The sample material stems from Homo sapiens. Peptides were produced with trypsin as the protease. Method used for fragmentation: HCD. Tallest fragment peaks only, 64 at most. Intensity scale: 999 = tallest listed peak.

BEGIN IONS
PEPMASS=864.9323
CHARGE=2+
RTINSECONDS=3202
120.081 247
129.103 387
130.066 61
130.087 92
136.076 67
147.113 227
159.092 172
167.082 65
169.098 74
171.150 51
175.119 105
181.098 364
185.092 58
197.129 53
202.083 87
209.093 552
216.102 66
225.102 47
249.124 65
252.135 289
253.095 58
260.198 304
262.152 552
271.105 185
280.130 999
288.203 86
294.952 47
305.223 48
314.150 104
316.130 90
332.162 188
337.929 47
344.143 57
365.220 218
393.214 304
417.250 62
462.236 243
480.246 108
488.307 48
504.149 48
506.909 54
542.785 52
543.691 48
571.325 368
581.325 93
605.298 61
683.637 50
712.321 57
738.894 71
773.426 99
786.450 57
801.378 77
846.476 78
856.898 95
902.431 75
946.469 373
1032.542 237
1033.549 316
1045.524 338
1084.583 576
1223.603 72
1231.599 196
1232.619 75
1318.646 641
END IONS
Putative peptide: (+42.01)-SPAISWVNNLEVDSR, probability 99%
Modifications: acetylation on the N-terminus
Calculated mass: 1727.8479 Da
Mass error: +1.3 ppm
Bond coverage: 7 of 14
Protein match: UDP-glucose:glycoprotein glucosyltransferase 1 (UGGT1, Q9NYU2)
Residues: 455-469
Species: Homo sapiens
Precursor neutral mass: 1727.850 Da
Order not shown by the fragments: S1-I4, N8-L10, E11-D13
Assignments:
ion	m/z
y1	175.119
y2	262.152
y5	605.298
y8	946.469
y9	1045.524
y10	1231.599
y11	1318.646
b2-H2O	209.093
b3-H2O	280.130
b4-H2O	393.214
b5-H2O	480.246
imm W	159.092